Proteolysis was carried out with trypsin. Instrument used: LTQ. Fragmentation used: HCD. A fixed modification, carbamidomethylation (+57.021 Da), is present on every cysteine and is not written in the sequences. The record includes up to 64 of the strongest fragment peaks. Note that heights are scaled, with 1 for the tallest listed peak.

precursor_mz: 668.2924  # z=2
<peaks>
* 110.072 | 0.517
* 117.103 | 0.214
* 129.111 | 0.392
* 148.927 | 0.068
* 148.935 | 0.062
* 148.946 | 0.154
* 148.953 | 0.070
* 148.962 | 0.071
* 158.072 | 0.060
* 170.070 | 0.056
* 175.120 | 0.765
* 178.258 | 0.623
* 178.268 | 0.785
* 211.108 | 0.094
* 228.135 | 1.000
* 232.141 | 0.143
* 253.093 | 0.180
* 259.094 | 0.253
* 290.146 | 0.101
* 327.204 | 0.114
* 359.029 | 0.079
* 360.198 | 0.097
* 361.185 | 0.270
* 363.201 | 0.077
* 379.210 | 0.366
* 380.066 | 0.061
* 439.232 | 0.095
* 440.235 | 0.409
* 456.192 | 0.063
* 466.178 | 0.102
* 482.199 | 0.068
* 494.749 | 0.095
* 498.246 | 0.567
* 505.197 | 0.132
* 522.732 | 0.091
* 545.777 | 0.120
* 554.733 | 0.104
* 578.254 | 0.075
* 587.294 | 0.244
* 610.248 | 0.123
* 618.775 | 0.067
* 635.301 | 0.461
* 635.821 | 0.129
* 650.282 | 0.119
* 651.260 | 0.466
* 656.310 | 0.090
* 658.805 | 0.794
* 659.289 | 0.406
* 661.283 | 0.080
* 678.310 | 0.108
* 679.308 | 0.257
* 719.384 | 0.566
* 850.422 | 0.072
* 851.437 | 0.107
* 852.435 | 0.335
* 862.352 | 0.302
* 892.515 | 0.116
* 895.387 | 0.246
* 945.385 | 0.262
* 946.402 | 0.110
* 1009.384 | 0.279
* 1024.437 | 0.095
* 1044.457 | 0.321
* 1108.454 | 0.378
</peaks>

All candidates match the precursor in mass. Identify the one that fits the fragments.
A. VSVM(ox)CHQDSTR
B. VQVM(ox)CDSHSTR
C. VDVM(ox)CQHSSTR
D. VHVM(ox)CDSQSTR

Answer: B

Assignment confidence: very likely
Interpreted peaks:
y1	175.120
y3	363.201
y5	587.294
y7	862.352
y8	1009.384
y8²⁺	505.197
y9	1108.454
y9²⁺	554.733
b2	228.135
b3	327.204
y8-CH4SO	945.385
y9-CH4SO	1044.457
y9-CH4SO²⁺	522.732
y10-NH3²⁺	610.248
b2-NH3	211.108
parent-H2O²⁺	659.289
imm(H)	110.072